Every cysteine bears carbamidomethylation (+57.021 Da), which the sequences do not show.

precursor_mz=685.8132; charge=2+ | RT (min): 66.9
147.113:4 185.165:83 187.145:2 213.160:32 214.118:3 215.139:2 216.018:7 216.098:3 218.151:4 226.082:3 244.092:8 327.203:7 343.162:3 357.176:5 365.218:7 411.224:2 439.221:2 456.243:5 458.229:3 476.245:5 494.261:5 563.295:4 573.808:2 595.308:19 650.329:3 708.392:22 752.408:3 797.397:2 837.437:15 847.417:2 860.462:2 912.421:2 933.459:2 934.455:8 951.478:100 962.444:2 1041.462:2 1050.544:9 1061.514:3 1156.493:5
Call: LTDEDFSPFGSR
Conf.: 90%
Lower-ranked matches: -
PTMs: none; Chemical formula: C60H87N15O22; Error: -2.3 ppm; Intensity explained: 6%; Backbone bonds with an ion: 6 of 11; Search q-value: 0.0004; Protein match: WASH complex subunit 2A (WASHC2A, F1MTG3); Position in protein: 346-357; Observed mass: 1369.612 Da; Order not shown by the fragments: L1-T2, P8-R12
Labelled peaks: 1156.493 y10, 563.295 y5, 650.329 y6, 797.397 y7, 912.421 y8, 187.145 a2, 215.139 b2, 1041.462 y9

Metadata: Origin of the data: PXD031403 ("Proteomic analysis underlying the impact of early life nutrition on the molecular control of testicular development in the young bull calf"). The sample comes from Bos taurus. Experimental condition: material: testes parenchyma. The proteins underwent trypsin digestion. The mass spectrometer used was Q Exactive, with HCD as the fragmentation method.